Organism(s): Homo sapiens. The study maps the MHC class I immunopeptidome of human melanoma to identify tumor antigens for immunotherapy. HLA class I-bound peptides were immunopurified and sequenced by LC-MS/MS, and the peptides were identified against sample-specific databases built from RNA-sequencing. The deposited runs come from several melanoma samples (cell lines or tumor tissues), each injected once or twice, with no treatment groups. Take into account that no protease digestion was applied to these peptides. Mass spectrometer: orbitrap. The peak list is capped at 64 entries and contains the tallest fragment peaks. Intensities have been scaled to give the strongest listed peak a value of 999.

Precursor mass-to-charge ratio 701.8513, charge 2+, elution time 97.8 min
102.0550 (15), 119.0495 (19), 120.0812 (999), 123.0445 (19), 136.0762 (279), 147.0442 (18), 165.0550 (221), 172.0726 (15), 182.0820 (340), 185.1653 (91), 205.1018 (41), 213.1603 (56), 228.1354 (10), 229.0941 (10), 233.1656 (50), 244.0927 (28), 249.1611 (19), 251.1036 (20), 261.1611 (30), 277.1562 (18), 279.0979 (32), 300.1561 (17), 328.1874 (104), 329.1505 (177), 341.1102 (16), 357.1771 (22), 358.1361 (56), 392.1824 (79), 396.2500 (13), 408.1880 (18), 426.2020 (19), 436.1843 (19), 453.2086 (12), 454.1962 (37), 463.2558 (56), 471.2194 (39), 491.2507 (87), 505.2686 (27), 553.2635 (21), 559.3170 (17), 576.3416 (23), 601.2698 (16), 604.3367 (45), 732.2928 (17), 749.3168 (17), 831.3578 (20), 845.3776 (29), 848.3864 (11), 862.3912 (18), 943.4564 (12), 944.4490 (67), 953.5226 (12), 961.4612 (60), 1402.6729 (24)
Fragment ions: 102.0550 (imm. E), 120.0812 (imm. F), 136.0762 (imm. Y), 172.0726 (internal NG), 182.0820 (y1), 185.1653 (a2), 213.1603 (b2), 228.1354 (internal IN), 229.0941 (internal NGG), 233.1656 (internal LF-CO), 244.0927 (internal GGE), 249.1611 (internal YI-CO), 251.1036 (internal DY-CO), 261.1611 (internal LF), 277.1562 (internal YI), 279.0979 (internal DY), 300.1561 (internal GEL), 328.1874 (b3), 329.1505 (y2), 357.1771 (internal GGEL), 358.1361 (internal NGGE), 392.1824 (internal LDY), 463.2558 (a4), 491.2507 (b4), 505.2686 (internal LDYI), 553.2635 (y4-H2O), 576.3416 (a5), 604.3367 (b5), 943.4564 (b9-H2O), 961.4612 (b9)
Possible sequences:
  VLDYINGGELFY [99%]
Formula: C67H95N13O20; Precursor mass error: +4.6 ppm; Matched intensity: 79%; Protein's organism: Homo sapiens; Residues the ladder does not order: V1-L2, N6-E9